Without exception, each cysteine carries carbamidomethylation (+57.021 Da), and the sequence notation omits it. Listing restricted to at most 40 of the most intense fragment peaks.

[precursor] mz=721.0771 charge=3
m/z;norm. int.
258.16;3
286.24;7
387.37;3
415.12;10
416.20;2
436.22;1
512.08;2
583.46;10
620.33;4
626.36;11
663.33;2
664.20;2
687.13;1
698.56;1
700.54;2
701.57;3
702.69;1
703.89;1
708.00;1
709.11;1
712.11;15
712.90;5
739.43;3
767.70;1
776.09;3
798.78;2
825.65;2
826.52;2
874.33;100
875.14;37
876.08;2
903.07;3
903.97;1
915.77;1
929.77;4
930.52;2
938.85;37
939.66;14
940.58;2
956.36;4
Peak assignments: y14++ = 712.11, y15++ +Q = 776.09, y17++ +PV = 874.33, y18++ +E = 938.85, b3 +DGI = 286.24, b4 +E = 415.12, b7 +PVQ = 739.43, y18-H2O++ = 929.77, a3 = 258.16, y17+++ or a6 = 583.46, b4 isotope = 416.20
First choice: DGIEPVQPGSVGPLKQIEAVK
Confidence: 90%
Alternative assignments: none close
Chemical formula: C96H161N25O31 | Calculated monoisotopic mass: 2160.1790 Da | Precursor error: +14.1 ppm | Explained intensity: 63% | Bond coverage: 4 of 20 | Neutral mass: 2160.209 Da

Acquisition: Cells washed in phosphate buffer, sonicated, proteins precipitated with 2D Clean-Up kit, resuspended in urea buffer; label-free LC-MS/MS on Orbitrap Fusion. Sample details: organism: Azotobacter chroococcum; strain: NCIMB 8003; material: cells. Digestion: trypsin. Precursors were fragmented using CID; instrument: Orbitrap Fusion. Fragment m/z values are accurate only to about 0.5.